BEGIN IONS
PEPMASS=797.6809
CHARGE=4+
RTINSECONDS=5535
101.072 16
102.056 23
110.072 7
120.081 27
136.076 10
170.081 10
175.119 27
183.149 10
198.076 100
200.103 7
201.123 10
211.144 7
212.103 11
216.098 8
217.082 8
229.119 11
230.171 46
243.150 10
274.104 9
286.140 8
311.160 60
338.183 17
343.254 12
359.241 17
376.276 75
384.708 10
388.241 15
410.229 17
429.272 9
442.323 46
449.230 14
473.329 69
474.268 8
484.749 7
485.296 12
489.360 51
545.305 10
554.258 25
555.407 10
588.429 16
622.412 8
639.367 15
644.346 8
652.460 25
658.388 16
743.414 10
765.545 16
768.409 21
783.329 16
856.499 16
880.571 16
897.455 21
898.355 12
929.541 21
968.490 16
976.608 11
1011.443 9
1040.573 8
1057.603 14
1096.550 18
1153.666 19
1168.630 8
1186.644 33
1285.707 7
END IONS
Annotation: 376.276 [y1], 489.360 [y2], 588.429 [y3], 388.241 [b2], 485.296 [b3], 639.367 [b5], 768.409 [b6], 897.455 [b7], 968.490 [b8], 1096.550 [b9], 286.140 [internal-ADV], 101.072 [imm(Q)], 102.056 [imm(E)], 120.081 [imm(F)], 230.171 [intact tag]
Peptide: (tmt)-TGPPGEEAQVTSQFIADVVDNSQVIK(tmt) 0.90
Mods: a TMT 6/10/11-plex tag on the N-terminus and a TMT 6/10/11-plex tag on K26; Calculated mass: 3186.6814 Da; Error: +4.1 ppm; Share of listed intensity explained: 31%; Bond coverage: 10 of 25; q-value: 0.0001; Source protein: Exosome complex component RRP43 (Exosc8, Q9D753); Observed mass: 3186.694 Da; Order taken from the database: T1-G2, P4-G5, V10-Q23

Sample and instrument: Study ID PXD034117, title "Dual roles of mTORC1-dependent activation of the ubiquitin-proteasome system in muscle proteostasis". The sample material stems from Mus musculus. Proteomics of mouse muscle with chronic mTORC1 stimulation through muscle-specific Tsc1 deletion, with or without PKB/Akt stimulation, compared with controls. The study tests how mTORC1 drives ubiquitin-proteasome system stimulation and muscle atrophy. Recorded for this sample: material: skeletal muscle. Proteins were digested with trypsin. Tandem mass spectra were obtained on Q Exactive HF.